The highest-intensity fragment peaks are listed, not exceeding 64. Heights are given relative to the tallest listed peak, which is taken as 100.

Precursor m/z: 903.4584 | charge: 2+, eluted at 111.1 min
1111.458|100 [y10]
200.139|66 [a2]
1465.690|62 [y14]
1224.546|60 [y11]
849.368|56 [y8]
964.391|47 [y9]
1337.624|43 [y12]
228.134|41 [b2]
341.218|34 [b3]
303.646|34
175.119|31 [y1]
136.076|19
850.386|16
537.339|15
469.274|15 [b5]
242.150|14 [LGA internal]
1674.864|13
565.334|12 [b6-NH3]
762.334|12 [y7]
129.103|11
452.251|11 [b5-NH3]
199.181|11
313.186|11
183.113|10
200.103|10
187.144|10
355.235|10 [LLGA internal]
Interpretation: NLLGALLFDSGNTAEDR
ID confidence: firm
PTMs: none
Chemical formula: C77H124N22O28
Monoisotopic mass: 1804.8955 Da
Share of listed intensity explained: 79%
Bond coverage: 9 of 16
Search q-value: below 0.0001
From protein: CRISPR-associated endonuclease Cas9 (cas9, Q8DTE3)
Neutral mass: 1804.902 Da
Stretches of unproven order: N1-L2, G4-A5, G11-D16

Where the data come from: The sample was sourced from Streptococcus mutans serotype C. Sample details: material: cytoplasmic membrane; medium: Terleckyj defined medium; genotype: sfp deletion. Cleavage enzyme: trypsin. Measured on Q Exactive HF.